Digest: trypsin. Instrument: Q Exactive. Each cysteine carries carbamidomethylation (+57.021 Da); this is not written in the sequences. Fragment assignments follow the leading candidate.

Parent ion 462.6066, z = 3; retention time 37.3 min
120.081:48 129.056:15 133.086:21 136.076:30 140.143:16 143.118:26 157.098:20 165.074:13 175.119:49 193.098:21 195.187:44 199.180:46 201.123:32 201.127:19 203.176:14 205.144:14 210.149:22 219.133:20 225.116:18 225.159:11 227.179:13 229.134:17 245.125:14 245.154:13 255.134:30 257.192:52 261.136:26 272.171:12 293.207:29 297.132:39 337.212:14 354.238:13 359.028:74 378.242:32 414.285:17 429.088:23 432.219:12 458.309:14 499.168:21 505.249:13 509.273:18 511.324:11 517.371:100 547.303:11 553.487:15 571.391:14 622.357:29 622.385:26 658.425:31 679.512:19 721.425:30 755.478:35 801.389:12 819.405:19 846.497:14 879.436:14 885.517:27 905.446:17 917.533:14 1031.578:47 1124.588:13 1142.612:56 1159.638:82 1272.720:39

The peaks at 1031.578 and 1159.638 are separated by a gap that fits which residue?
Between the peaks lies a gap of 128.060, matching glutamine (Q), for which the residue mass is 128.059.

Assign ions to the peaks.
175.119 -> y1 +R, 846.497 -> y7, 917.533 -> y8 +A, 1031.578 -> y9 +N, 1159.638 -> y10 +Q, 1272.720 -> y11 +L, 1142.612 -> y10-NH3, 199.180 -> a2

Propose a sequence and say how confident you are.
LLQNAGMLTLRR
Confidence: confident, 99%

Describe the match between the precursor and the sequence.
The theoretical m/z is 462.6064, which gives an error of +0.5 ppm.

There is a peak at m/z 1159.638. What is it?
The peak at m/z 1159.638 belongs to y10, i.e. the last 10 residues (QNAGMLTLRR), charge 1+.